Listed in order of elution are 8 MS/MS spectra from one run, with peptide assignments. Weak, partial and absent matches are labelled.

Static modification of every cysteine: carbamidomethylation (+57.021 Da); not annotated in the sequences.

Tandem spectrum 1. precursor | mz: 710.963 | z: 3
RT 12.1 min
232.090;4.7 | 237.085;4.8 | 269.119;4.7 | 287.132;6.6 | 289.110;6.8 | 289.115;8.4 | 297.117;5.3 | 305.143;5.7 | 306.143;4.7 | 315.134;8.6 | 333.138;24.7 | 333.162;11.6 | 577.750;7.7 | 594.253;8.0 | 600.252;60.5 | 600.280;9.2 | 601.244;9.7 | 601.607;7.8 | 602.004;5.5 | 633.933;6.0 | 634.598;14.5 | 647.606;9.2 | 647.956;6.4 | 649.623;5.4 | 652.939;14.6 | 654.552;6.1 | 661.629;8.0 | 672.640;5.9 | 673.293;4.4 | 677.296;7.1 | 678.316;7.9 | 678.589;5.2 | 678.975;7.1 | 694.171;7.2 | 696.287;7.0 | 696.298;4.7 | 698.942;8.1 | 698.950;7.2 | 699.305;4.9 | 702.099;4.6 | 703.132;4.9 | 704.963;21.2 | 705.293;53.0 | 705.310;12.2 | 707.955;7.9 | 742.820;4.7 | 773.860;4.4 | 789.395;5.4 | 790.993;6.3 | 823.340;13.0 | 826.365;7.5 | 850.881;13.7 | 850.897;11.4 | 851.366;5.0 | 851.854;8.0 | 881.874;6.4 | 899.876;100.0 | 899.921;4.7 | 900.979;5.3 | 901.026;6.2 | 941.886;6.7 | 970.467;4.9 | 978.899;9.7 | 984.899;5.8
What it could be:
* SSGTPGCSSGTERPQS(+79.97)PGSSK (0.65)
* SSGTPGCSSGTERPQSPGSS(+79.97)K (0.10)
* SSGTPGCSSGTERPQSPGS(+79.97)SK (0.10)
* anything else (0.15)
Peak labels (first sequence):
232.090 → b(3)
305.143 → a(4)
315.134 → b(4)-18
333.138 → b(4)
633.933 → y(18)(3+)
652.939 → y(19)(3+)
678.316 → precursor-98(3+)
699.305 → y(13)(2+)
704.963 → precursor-18(3+)
705.293 → precursor-17(3+)
742.820 → y(14)(2+)
773.860 → y(15)-98(2+)
850.881 → y(17)-98(2+)
899.876 → y(17)(2+)
941.886 → y(18)-17(2+)
978.899 → y(19)(2+)

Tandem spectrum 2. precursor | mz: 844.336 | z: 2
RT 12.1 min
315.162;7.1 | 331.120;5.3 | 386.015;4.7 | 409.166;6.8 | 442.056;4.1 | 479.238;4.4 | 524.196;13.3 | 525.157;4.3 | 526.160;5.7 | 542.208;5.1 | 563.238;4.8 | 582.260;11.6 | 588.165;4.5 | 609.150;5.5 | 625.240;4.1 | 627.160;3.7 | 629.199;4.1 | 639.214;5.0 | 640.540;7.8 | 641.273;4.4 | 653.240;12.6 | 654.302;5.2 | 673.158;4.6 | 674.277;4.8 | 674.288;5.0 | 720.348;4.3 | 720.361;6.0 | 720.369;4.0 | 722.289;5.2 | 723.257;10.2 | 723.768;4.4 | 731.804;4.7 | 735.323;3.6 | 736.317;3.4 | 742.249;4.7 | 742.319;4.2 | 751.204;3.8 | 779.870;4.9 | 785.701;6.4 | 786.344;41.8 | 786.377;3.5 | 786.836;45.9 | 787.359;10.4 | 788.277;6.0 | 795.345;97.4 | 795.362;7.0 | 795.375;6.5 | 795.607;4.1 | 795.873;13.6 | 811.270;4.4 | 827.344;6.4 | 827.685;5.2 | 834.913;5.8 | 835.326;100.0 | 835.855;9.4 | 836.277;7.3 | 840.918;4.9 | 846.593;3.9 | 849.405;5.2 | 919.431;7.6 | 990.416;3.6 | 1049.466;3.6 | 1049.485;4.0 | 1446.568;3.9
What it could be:
* EIS(+79.97)DDEAEEEKGEK (0.90)
Peak labels:
315.162 → y(3)-18
525.157 → b(4)
542.208 → b(5)-98
582.260 → y(10)(2+)
674.277 → y(12)-98(2+)
722.289 → b(13)-98(2+)
723.257 → y(12)(2+)
751.204 → b(6)-18
795.345 → precursor-98(2+)
835.326 → precursor-18(2+)
919.431 → y(8)

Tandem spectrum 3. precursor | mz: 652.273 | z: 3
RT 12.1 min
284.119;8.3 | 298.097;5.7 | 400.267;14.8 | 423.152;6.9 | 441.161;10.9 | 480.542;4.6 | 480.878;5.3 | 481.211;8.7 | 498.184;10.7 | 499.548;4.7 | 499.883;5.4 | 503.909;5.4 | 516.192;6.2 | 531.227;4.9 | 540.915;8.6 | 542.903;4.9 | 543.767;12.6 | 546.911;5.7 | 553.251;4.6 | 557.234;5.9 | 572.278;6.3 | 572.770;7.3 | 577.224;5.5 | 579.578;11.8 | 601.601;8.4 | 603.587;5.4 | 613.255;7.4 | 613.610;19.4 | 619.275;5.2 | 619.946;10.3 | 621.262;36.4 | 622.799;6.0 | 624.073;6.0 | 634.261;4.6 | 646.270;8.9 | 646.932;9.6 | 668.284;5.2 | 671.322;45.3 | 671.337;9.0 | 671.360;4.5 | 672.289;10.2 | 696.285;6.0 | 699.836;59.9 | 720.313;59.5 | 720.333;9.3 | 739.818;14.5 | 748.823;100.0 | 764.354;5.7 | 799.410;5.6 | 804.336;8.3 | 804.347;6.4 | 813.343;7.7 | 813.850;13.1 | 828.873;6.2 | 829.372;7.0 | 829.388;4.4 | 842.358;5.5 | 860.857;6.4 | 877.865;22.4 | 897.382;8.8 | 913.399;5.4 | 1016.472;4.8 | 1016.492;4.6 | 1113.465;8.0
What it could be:
* EAEEGPTGASESQDS(+79.97)PRK (0.90)
* EAEEGPTGASES(+79.97)QDSPRK (0.05)
Peak labels (first sequence):
400.267 → y(3)
441.161 → b(4)-18
498.184 → b(5)-18
516.192 → b(5)
543.767 → y(10)-98(2+)
557.234 → y(9)(2+)
572.278 → y(11)-98(2+)
613.255 → b(6)
621.262 → y(11)(2+)
622.799 → y(12)-98(2+)
646.270 → precursor-18(3+)
671.322 → y(13)-98(2+)
696.285 → b(7)-18
699.836 → y(14)-98(2+)
720.313 → y(13)(2+)
739.818 → y(14)-18(2+)
748.823 → y(14)(2+)
764.354 → y(15)-98(2+)
799.410 → y(7)-98
804.336 → y(15)-18(2+)
813.343 → y(15)(2+)
813.850 → y(15)(2+) 13C
828.873 → y(16)-98(2+)
829.372 → y(16)-98(2+) 13C
842.358 → b(9)
877.865 → y(16)(2+)
897.382 → y(7)
1113.465 → y(9)

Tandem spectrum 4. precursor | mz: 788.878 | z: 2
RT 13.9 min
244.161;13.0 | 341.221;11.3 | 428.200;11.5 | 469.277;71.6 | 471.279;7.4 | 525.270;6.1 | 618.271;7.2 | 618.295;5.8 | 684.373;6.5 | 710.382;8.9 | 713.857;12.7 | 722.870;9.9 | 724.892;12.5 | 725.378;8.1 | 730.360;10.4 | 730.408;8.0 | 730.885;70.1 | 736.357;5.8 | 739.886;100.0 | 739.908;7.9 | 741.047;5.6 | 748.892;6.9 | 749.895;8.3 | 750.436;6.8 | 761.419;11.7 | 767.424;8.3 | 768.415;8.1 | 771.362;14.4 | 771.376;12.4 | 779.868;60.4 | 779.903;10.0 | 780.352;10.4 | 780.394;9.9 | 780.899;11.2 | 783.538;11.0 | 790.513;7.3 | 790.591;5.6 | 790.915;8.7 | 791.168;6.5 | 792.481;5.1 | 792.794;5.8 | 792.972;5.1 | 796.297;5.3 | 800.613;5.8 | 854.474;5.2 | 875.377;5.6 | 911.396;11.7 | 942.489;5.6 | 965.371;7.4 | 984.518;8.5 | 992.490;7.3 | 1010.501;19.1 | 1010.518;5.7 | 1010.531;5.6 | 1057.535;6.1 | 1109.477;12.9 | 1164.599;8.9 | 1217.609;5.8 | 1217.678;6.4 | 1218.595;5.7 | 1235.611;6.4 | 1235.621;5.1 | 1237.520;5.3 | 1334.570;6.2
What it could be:
* RALPNNTSSS(+79.97)PQPK (0.55)
* RALPNNTS(+79.97)SSPQPK (0.15)
* RALPNNTSS(+79.97)SPQPK (0.10)
* anything else (0.20)
Peak labels (first sequence):
469.277 → y(4)
618.271 → y(5)-18
739.886 → precursor-98(2+)
767.424 → b(7)
779.868 → precursor-18(2+)
780.352 → precursor-17(2+)
911.396 → y(8)
1010.501 → b(10)-98
1235.611 → b(12)-98

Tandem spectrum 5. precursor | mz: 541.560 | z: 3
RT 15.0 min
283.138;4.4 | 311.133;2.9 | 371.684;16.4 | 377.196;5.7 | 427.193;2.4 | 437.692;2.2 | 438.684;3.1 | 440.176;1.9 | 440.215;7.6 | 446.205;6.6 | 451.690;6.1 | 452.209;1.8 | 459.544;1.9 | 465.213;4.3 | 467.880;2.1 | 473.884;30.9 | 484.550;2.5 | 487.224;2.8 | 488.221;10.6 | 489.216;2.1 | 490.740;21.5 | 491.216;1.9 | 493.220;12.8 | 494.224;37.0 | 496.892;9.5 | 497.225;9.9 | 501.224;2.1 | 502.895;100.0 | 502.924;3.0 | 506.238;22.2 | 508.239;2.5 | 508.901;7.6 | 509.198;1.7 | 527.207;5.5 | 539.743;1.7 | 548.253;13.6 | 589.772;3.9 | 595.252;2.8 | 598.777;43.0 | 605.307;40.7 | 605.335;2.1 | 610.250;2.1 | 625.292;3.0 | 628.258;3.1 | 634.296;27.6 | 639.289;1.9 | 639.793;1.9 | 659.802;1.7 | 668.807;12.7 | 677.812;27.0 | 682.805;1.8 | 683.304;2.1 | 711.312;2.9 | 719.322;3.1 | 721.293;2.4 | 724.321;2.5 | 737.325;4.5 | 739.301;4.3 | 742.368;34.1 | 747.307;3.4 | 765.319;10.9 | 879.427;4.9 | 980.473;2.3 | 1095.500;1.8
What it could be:
* STS(+79.97)ATDTHHVEMAR (0.35)
* S(+79.97)TSATDTHHVEMAR (0.30)
* ST(+79.97)SATDTHHVEMAR (0.30)
Peak labels (first sequence):
371.684 → y(6)(2+)
377.196 → y(3)
440.215 → y(7)(2+)
489.216 → y(4)-17
490.740 → y(8)(2+)
506.238 → y(4)
508.901 → precursor-98(3+)
539.743 → y(9)-17(2+)
548.253 → y(9)(2+)
589.772 → y(10)-18(2+)
598.777 → y(10)(2+)
605.307 → y(5)
625.292 → y(11)-18(2+)
634.296 → y(11)(2+)
668.807 → y(12)-98(2+)
742.368 → y(6)
879.427 → y(7)
980.473 → y(8)
1095.500 → y(9)

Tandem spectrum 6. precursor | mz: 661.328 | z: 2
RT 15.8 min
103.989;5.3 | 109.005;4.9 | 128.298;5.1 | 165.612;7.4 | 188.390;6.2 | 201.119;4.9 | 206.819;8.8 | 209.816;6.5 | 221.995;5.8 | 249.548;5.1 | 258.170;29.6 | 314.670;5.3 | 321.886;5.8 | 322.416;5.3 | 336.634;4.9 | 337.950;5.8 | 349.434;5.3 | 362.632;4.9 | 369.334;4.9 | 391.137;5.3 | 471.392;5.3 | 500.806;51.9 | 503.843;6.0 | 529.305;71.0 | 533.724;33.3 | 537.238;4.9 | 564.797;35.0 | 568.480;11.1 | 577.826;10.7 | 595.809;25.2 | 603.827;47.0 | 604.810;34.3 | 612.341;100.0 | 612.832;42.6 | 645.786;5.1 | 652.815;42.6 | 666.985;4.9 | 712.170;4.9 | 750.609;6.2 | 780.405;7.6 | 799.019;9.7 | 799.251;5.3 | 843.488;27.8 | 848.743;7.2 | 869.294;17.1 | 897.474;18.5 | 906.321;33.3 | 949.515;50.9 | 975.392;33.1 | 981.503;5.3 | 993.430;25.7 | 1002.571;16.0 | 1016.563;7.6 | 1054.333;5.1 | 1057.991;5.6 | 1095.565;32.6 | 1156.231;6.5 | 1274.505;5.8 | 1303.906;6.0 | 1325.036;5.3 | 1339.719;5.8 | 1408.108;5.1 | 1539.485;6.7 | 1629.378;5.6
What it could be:
* LSAEKT(+79.97)KAEHK (0.55)
* LS(+79.97)AEKTKAEHK (0.15)
* anything else (0.30)
Peak labels (first sequence):
201.119 → b(2)
529.305 → b(5)
612.341 → y(5)
652.815 → precursor-17(2+)

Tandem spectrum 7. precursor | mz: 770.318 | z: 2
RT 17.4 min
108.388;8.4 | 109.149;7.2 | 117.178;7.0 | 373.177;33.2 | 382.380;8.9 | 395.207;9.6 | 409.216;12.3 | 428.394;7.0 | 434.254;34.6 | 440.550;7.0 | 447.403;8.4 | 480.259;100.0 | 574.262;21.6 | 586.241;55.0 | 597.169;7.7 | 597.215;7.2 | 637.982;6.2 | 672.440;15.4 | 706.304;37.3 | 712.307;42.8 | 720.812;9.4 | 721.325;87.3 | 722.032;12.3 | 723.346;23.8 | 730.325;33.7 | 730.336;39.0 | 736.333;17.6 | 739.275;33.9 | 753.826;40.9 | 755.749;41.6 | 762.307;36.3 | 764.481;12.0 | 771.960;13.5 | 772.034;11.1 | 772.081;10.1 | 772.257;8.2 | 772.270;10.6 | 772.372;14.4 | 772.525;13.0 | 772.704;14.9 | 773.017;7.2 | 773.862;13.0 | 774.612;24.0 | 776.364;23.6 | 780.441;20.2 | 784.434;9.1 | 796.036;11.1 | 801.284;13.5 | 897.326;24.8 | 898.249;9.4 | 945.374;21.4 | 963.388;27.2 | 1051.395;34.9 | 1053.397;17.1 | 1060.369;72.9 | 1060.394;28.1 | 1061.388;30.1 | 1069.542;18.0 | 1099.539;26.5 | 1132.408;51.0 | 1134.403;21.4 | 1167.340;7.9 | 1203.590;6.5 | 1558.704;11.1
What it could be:
* RSENSY(+79.97)QDAFSR (0.95)
Peak labels:
373.177 → b(3)
409.216 → y(3)
480.259 → y(4)
574.262 → b(5)
706.304 → y(6)-17
721.325 → precursor-98(2+)
723.346 → y(6)
1053.397 → y(8)
1060.369 → b(8)

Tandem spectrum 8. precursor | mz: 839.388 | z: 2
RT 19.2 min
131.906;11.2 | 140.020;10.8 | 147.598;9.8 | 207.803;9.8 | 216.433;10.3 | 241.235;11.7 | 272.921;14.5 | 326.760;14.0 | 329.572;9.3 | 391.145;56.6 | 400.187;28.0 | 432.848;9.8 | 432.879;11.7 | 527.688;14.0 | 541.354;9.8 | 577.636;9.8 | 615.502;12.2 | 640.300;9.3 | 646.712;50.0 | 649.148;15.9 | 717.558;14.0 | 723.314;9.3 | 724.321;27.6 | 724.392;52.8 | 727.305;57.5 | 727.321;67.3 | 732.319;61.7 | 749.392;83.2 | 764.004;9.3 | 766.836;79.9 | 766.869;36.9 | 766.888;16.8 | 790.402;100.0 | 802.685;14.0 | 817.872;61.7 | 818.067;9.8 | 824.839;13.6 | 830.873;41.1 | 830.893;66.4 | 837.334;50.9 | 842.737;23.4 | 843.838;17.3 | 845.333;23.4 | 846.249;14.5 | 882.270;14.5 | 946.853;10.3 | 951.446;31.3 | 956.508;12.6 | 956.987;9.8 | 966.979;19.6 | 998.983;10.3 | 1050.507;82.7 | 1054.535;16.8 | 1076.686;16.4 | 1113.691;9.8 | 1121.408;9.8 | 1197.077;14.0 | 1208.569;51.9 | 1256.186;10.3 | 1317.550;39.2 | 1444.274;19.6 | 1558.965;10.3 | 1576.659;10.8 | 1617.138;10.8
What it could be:
* TLEQHDNIVTHY(+79.97)K (0.80)
* anything else (0.20)
Peak labels:
723.314 → y(11)-18(2+)
724.321 → b(6)
727.321 → y(5)
732.319 → y(11)(2+)
790.402 → precursor-98(2+)
830.873 → precursor-17(2+)
951.446 → b(8)
1050.507 → b(9)
1317.550 → y(10)-17

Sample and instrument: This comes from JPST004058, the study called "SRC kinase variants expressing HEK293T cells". The sample was prepared from Homo sapiens. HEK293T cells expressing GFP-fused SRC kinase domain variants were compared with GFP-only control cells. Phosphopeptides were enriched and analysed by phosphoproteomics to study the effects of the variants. Conditions of this sample: strain: HEK293T; material: cell lysate; extract: TiO2 phosphopeptide enrichment. Proteins were subjected to digestion with trypsin.